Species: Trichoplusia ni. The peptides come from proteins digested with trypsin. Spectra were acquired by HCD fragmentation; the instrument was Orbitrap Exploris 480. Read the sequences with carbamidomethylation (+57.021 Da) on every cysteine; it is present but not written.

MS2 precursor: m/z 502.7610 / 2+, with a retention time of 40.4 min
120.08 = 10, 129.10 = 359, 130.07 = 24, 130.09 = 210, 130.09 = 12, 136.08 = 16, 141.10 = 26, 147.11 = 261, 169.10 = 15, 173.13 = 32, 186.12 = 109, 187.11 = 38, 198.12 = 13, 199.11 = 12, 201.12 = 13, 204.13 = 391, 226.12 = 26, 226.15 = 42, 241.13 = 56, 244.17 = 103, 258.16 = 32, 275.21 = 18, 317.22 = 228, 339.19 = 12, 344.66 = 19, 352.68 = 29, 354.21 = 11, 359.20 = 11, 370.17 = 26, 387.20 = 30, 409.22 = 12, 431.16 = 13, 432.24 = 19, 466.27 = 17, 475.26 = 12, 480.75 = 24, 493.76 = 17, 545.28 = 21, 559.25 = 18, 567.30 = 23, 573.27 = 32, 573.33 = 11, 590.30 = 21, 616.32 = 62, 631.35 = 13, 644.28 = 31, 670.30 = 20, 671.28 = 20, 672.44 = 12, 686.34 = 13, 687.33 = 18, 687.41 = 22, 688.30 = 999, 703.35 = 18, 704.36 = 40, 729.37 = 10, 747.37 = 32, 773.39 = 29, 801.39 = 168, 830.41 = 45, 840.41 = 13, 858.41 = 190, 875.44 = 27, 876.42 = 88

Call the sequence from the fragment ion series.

The precursor at m/z 502.7610, charge 2+, has a neutral mass of 1003.507 Da.

y ions, from the C-terminus, starting at water plus a proton (19.018):
y1 147.11: +128.09 = K
y2 204.13: +57.02 = G
y3 317.22: +113.09 = L/I
y4 432.24: +115.02 = D
y6 747.37: +315.13 = possibly E + W (order not shown)
What is left from the last y ion to MH+: 257.14 = possibly E + K, or R + T (order not shown)

The b ladder begins at 1.007 (a proton) and is read from the N-terminus:
b2 258.16: +257.15 = possibly E + K, or R + T (order not shown)
b3 387.20: +129.04 = E
b4 573.27: +186.07 = W
b5 688.30: +115.03 = D
b6 801.39: +113.09 = L/I
b7 858.41: +57.02 = G
Subtract the last b ion from the whole peptide (MH+, less water): 128.09 = K

Putting the steps together: <gap 257.15>EWDLGK. This is not a full sequence. L stands for leucine or isoleucine, which have the same mass.

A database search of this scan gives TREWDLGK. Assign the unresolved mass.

TR accounts for the 257.15 gap (calc. 257.149).
Whole peptide: calculated 1003.509 Da, measured 1003.507.

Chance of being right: 99%
Interpreted peaks: 688.30 b5, 204.13 y2, 129.10 y1-H2O, 147.11 y1, 317.22 y3, 130.09 y1-NH3, 858.41 b7, 801.39 b6, 186.12 y2-H2O, 241.13 b2-NH3, 830.41 a7, 187.11 y2-NH3, 258.16 b2, 747.37 y6, 573.27 b4, 387.20 b3, 773.39 a6, 370.17 b3-NH3, 545.28 a4, 671.28 b5-NH3, 670.30 b5-H2O, 432.24 y4, 344.66 b5²⁺, 493.76 p-H2O²⁺, 840.41 b7-H2O, 431.16 int(EWD), 359.20 a3